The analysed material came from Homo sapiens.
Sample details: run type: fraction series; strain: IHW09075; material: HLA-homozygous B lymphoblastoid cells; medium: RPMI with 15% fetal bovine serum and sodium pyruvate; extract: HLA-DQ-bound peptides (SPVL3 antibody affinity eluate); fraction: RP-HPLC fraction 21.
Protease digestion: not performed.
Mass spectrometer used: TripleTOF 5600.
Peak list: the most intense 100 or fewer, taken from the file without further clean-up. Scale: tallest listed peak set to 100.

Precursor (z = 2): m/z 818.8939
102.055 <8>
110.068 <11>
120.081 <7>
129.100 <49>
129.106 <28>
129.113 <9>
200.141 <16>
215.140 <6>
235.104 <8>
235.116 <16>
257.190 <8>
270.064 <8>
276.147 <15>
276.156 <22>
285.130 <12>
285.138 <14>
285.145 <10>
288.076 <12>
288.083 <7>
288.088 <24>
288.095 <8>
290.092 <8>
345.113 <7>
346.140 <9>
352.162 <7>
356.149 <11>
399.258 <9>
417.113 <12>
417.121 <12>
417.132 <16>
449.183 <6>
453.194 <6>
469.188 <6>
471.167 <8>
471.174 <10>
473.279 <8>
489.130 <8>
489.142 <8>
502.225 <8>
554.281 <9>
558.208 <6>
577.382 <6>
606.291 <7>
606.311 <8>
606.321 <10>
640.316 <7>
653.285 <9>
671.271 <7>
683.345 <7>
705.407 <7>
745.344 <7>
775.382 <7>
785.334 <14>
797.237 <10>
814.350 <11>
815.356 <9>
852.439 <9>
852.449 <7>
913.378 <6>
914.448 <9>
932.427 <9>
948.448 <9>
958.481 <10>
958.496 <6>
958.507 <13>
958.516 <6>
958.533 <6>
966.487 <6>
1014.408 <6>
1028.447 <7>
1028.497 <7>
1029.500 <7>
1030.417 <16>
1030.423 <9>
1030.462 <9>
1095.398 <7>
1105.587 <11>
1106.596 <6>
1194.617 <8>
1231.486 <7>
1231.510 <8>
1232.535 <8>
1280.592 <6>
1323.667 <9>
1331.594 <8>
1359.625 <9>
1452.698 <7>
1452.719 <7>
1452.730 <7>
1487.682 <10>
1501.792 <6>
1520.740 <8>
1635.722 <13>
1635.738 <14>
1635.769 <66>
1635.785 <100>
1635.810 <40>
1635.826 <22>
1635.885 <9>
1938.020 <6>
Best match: SPEEDLNFVTDTAKA
Estimated confidence: probable
Chemical formula: C70H109N17O28 | Calculated monoisotopic mass: 1635.7628 Da | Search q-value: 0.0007 | Source protein: Nicastrin (NCSTN, Q92542)
Peak identities: imm(E) 102.06, imm(F) 120.08, y2-18 200.14, b5 558.21, y6 606.31, b6-18 653.29, b6 671.27, y14^2 775.38, b7 785.33, y8 852.45, b8 932.43, y9 966.49, y11 1194.62, y12 1323.67, b12-17 1331.59, y13 1452.70